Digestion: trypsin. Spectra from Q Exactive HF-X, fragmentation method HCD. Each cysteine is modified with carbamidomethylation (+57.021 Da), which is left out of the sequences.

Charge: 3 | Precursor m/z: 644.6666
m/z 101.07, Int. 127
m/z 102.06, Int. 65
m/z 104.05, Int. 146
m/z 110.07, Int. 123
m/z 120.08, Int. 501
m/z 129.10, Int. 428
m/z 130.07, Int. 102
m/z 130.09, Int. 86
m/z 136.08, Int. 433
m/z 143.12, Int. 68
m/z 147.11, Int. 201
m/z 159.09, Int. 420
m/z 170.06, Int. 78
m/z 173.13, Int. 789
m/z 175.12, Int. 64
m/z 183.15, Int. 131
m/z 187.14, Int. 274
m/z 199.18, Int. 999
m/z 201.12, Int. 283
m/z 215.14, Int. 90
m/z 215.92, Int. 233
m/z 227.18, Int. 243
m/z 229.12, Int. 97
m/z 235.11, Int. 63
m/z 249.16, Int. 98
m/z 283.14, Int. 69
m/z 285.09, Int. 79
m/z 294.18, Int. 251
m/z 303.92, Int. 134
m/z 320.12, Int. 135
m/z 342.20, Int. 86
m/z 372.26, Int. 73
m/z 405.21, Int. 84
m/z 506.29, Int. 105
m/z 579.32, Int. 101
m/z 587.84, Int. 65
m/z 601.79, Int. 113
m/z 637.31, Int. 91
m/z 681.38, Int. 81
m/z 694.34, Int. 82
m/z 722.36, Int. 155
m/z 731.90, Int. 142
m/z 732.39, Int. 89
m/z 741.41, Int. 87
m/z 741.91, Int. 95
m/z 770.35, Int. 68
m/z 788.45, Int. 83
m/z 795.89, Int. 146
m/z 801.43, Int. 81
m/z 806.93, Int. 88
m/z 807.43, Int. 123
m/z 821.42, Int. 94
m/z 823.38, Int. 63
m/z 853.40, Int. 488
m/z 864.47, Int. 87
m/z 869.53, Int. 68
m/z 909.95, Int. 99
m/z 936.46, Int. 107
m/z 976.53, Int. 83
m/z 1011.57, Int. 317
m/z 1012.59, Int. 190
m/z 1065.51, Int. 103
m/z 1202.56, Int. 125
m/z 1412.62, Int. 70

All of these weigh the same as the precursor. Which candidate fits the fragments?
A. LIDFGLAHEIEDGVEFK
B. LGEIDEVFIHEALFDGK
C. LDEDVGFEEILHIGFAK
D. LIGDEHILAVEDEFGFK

Candidate A, LIDFGLAHEIEDGVEFK. Matched fragment ions of the b and y series: 16 for A, 3 for B, 3 for C and 5 for D.

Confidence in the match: high
Peak annotations: 199.18: a2, 120.08: F immonium, 853.40: y15^2+, 129.10: y1-H2O, 294.18: y2, 227.18: b2, 147.11: y1, 722.36: y13^2+, 795.89: y14^2+, 320.12: internal DFG, 1202.56: y10, 110.07: H immonium, 601.79: y10^2+, 936.46: y8, 1065.51: y9, 579.32: y5, 909.95: y16^2+, 637.31: y11^2+, 130.09: y1-NH3, 342.20: b3, 405.21: y3-H2O, 694.34: y6, 102.06: E immonium, 823.38: y7